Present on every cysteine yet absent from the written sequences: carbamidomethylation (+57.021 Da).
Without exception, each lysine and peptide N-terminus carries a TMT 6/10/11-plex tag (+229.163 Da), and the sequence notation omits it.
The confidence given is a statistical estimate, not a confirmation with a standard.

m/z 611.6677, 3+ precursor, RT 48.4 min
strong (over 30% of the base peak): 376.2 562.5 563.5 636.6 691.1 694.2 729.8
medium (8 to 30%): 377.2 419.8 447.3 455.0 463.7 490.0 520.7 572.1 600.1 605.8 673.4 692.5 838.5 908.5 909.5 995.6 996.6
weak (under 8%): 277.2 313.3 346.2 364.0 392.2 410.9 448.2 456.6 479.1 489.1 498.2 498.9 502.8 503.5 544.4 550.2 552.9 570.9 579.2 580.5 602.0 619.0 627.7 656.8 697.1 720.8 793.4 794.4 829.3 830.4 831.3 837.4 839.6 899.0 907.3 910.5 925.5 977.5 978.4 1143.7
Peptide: AFIEFASFEDAK
ID confidence: 0.99
Calculated monoisotopic mass: 1831.9762 Da; Mass error: +2.8 ppm; Intensity explained: 60%; Backbone bonds with an ion: 6 of 11; Source protein: Nucleolin (NCL, P19338); Location: 526-537; Observed mass: 1831.981 Da; Residues the ladder does not order: A1-E4, F5-A6, F8-E9
Matched peaks: 376.2 y1, 447.3 y2, 562.5 y3, 838.5 y5, 925.5 y6, 463.7 y6 2+, 1143.7 y8, 908.5 b6, 455.0 b6 2+, 995.6 b7, 694.2 b10 2+, 729.8 b11 2+, 673.4 y4-H2O, 977.5 b7-H2O, 572.1 b8 2+ or y8 2+, 636.6 b9 2+ or y9 2+, 605.8 precursor-H2O 3+, 377.2 y1 isotope, 839.6 y5 isotope

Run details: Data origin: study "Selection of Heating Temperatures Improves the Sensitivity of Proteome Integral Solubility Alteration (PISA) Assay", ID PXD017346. Taxonomy: Homo sapiens. Recorded for this sample: material: cell line lysate. The digest was prepared with trypsin. Which instrument and fragmentation? Orbitrap Fusion and CID. Low-resolution MS/MS; allow 0.5 m/z on fragment masses.